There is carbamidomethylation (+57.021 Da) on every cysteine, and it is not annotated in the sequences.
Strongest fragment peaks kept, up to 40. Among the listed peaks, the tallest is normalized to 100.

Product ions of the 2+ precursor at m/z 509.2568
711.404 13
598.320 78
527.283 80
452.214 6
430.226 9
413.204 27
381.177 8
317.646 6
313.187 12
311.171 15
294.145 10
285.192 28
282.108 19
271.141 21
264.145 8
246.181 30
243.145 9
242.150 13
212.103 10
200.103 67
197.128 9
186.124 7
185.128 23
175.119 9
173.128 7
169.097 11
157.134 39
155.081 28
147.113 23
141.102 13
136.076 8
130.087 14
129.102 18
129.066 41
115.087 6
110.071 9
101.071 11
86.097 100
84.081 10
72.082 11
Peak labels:
* 147.113 = y1
* 246.181 = y2
* 317.646 = y5(2+)
* 129.066 = b2
* 200.103 = b3
* 313.187 = b4
* 129.102 = y1-18
* 130.087 = y1-17
* 101.071 = a2
* 285.192 = a4
* 242.150 = internal GAI
* 72.082 = immonium V
* 84.081 = immonium K-17
* 86.097 = immonium L/I
Best candidate: AGAIAP[Oxidation]CDVK
Match confidence: 75%

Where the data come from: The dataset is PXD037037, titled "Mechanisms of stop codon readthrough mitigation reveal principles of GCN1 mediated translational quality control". Species in the dataset: Caenorhabditis elegans and Homo sapiens. Digestion was done with trypsin. The fragmentation method was HCD, and the measurements were made on Q Exactive HF.